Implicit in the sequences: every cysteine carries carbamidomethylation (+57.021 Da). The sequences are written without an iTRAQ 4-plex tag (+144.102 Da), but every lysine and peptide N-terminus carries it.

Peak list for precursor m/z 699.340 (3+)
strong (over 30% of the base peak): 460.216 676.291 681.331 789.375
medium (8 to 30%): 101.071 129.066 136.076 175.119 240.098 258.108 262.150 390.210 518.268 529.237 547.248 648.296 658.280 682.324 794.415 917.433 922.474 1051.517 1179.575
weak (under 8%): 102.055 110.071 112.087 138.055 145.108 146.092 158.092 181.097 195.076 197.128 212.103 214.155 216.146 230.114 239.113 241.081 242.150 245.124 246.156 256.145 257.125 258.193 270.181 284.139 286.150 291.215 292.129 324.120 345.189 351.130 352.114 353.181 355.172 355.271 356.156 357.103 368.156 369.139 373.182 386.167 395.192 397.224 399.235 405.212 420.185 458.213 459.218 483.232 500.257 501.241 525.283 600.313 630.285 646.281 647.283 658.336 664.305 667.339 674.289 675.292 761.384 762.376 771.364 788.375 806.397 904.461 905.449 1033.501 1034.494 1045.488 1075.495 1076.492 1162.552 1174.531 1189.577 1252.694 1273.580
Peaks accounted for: b5 676.291; y5 681.331; b3 460.216; b6 789.375; y1 175.119; y7 922.474; y6 794.415; int QE-H2O 240.098; b5-H2O 658.280; b4 547.248; y8 1051.517; y4 518.268; a5 648.296; b7 917.433; Imm-Y 136.076; y3 390.210; Imm-Q 101.071; b4-H2O 529.237; y9 1179.575; y2 262.150; int QE 258.108; int QQ 257.125; b2 345.189; y7-NH3 905.449; y9-NH3 1162.552; y4-NH3 501.241; int YQ 292.129; tag ion 145.108; int IQ 242.150; b1 216.146; y1-NH3 158.092; y5-NH3 664.305; y3-NH3 373.182; int QQE 386.167; a6 761.384; int QQE-H2O 368.156; y7-H2O 904.461; b6-H2O 771.364; Imm-E 102.055; int IQ-CO 214.155; b8 1045.488; y2-NH3 245.124; y4-H2O 500.257; y8-NH3 1034.494; int QE-CO 230.114; y8-H2O 1033.501; int QIY 405.212; Imm-R-NH3 112.087; b9 1174.531; int YQQ 420.185
Peptide matches:
  AEDSEIQQEQIYQQSR	99%
Formula: C84[13C]3H138N25[15N]O34
Protein's organism: Mus musculus
Observed mass: 2094.998 Da

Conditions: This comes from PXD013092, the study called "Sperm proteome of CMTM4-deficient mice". The sample was prepared from Mus musculus. Experimental condition: material: sperm; itraq mix: Cmtm4 knockout and wild type. Digestion protease: trypsin. MS used: Q Exactive.